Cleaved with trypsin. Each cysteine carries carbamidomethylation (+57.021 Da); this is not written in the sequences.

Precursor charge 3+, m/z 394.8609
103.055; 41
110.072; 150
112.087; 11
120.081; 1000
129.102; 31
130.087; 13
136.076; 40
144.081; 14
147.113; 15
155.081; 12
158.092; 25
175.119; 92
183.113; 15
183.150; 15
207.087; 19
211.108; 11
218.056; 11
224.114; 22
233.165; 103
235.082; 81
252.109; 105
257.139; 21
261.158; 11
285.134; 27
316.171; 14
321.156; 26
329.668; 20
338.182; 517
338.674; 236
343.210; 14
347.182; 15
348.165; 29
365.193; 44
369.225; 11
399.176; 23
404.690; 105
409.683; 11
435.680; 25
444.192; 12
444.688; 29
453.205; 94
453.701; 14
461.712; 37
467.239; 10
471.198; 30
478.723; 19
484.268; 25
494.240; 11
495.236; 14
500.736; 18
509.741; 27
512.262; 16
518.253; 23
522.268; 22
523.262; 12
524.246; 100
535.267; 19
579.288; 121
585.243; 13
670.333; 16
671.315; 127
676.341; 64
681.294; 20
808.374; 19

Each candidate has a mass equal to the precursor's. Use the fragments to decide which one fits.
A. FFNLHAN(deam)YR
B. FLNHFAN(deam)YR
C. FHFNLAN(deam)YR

B: FLNHFAN(deam)YR. Compare the matched b and y ions: 6 for A, 11 for B and 6 for C.

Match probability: 99%
Peak labels:
110.072 immonium H
112.087 immonium R-NH3
120.081 immonium F
136.076 immonium Y
158.092 y(1)-NH3
175.119 y(1)
224.114 NH-CO internal
233.165 a(2)
252.109 NH internal
257.139 HF-CO internal
261.158 b(2)
285.134 HF internal
321.156 y(2)-NH3
338.182 y(2)
365.193 LNH internal
399.176 NHF internal
404.690 y(6)²⁺
453.205 y(3)
461.712 y(7)²⁺
471.198 HFAN(deam) internal
484.268 a(4)
495.236 b(4)-NH3
509.741 y(8)-NH3²⁺
512.262 b(4)
518.253 y(8)²⁺
524.246 y(4)
671.315 y(5)
808.374 y(6)